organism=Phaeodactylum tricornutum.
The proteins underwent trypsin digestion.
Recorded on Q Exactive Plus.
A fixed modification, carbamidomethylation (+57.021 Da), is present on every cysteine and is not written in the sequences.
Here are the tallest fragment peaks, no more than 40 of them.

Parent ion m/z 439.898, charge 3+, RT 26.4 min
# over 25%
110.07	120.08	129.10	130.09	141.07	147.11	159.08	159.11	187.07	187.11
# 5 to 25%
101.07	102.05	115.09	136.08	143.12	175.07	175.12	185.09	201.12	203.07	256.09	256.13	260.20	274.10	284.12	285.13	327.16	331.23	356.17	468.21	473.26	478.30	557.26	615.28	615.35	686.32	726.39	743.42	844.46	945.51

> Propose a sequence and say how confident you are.
ADSVTTQHFALK - 99%

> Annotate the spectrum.
imm Q at 101.07, imm H at 110.07, imm F at 120.08, y1-H2O at 129.10, y1-NH3 at 130.09, y1 at 147.11, a2 at 159.08, int(SV-CO) at 159.11, int(DS-CO) at 175.07, b2 at 187.07, int(SV) at 187.11, int(VT) at 201.12, int(DS) at 203.07, b3-H2O at 256.09, y2 at 260.20, b3 at 274.10, int(HF) at 285.13, y3 at 331.23, int(HFA) at 356.17, int(TTQH) at 468.21, y8^2 at 473.26, y4 at 478.30, y5 at 615.35, y6-NH3 at 726.39, y6 at 743.42, y7 at 844.46, y8 at 945.51

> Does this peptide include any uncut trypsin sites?
The peptide contains none.

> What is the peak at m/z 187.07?
The peak at m/z 187.07 is the ion b2, which here means the first 2 residues (AD), charge 1+.